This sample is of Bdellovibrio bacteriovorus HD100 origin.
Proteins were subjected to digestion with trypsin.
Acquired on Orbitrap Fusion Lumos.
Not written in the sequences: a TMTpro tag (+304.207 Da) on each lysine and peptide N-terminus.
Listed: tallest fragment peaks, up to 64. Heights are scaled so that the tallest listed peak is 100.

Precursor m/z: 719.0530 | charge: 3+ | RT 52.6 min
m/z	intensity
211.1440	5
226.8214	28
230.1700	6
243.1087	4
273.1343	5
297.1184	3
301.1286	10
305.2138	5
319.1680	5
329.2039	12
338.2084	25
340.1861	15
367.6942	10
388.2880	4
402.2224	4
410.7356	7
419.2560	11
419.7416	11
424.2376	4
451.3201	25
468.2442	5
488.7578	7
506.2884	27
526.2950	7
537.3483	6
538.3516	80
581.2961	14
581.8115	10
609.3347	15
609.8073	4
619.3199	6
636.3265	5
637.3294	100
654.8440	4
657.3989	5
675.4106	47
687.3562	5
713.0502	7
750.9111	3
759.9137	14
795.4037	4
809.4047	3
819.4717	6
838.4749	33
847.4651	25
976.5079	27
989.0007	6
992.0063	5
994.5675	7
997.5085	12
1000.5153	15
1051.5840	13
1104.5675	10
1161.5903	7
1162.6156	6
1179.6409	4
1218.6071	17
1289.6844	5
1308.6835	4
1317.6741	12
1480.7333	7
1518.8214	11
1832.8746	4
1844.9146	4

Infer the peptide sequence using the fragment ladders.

A precursor at m/z 719.0530 with charge 3+ means a neutral mass of 2154.137 Da.

y series, read from the C-terminus, beginning at water plus a proton (19.018):
y1 451.3201: +432.3023 = K(+304.21)
y2 538.3516: +87.0315 = S
y3 675.4106: +137.0590 = H
y4 838.4749: +163.0643 = Y
y? 994.5675: +156.0926 = maybe R, or G + V; order not shown
y? 1051.5840: +57.0165 = G
y? 1179.6409: +128.0569 = Q
y? 1308.6835: +129.0426 = E
y? 1518.8214: +210.1379 = maybe L/I + P; order not shown
Last y ion to MH+: 636.32 = an unassigned stretch

The b ladder begins at 1.007 (a proton) and is read from the N-terminus:
b1 419.2560: +418.2487 = N with the terminal +304.21
b2 506.2884: +87.0324 = S
b3 637.3294: +131.0410 = M
b5 847.4651: +210.1357 = maybe L/I + P; order not shown
b6 976.5079: +129.0428 = E
b7 1104.5675: +128.0596 = Q
b8 1161.5903: +57.0228 = G
b9 1218.6071: +57.0168 = G
b10 1317.6741: +99.0670 = V
b11 1480.7333: +163.0592 = Y
Delta (MH+ - H2O - last b): 656.40 = an unassigned stretch

These singly charged ions give only part of the sequence: NSM[210.1357 Da]EQGGVYHSK.

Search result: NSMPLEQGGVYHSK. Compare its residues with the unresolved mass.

PL weighs 210.137, for the gap of 210.1357.
Whole peptide: calculated 2154.139 Da, measured 2154.137.

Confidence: secure, 99%
Labelled peaks:
211.1440	int PL
243.1087	int QGG
273.1343	int YH-28
301.1286	int YH
305.2138	cleaved tag
329.2039	y3-18(2+)
338.2084	y3(2+)
340.1861	int PLE
410.7356	y4-18(2+)
419.2560	b1
419.7416	y4(2+)
451.3201	y1
468.2442	int PLEQ
506.2884	b2
526.2950	y7(2+)
538.3516	y2
581.8115	y8-17(2+)
609.3347	a3
619.3199	b3-18
637.3294	b3
654.8440	y9(2+)
657.3989	y3-18
675.4106	y3
713.0502	precursor-18(3+)
750.9111	y11-18(2+)
759.9137	y11(2+)
809.4047	b12(2+)
819.4717	a5
838.4749	y4
847.4651	b5
976.5079	b6
994.5675	y6
1051.5840	y7
1104.5675	b7
1161.5903	b8
1162.6156	y8-17
1179.6409	y8
1218.6071	b9
1289.6844	a10
1308.6835	y9
1317.6741	b10
1480.7333	b11
1518.8214	y11